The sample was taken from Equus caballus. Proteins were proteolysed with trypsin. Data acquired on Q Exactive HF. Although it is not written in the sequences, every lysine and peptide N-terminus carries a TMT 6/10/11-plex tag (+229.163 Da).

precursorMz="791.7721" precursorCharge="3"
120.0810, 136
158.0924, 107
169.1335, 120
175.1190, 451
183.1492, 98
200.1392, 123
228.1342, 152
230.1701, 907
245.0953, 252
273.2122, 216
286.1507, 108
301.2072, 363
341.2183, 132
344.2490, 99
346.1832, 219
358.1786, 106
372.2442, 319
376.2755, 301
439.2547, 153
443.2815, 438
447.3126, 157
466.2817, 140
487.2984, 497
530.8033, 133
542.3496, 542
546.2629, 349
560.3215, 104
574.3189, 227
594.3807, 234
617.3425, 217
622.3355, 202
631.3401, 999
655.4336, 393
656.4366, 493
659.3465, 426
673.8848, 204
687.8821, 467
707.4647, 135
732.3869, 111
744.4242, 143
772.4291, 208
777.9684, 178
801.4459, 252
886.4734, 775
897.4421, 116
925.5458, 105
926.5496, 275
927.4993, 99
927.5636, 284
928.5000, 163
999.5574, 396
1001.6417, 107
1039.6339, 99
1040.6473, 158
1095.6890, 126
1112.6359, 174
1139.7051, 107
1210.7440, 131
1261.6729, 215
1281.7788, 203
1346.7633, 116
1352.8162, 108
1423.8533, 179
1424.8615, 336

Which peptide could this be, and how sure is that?
* ERFSPLTSNLINLLAENGR: very high

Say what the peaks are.
b_9(2+) 631.3401
cleaved tag 230.1701
y_8 886.4734
b_10(2+) 687.8821
y_1 175.1190
y_6 659.3465
y_9 999.5574
y_5 546.2629
b_12(2+) 801.4459
b_8(2+) 574.3189
y_3 346.1832
b_9 1261.6729
y_7 772.4291
b_9-18(2+) 622.3355
y_10 1112.6359
b_11(2+) 744.4242
imm F 120.0810
b_7(2+) 530.8033
internal NLI 341.2183
b_4-17 732.3869
y_1-17 158.0924
Apparently also in the isolation window: AAAVLPILDLAQR, 2+, precursor 790.48. Ions: b_2 372.2442, b_3 443.2815, y_4 487.2984, b_4 542.3496, b_5 655.4336, y_8 925.5458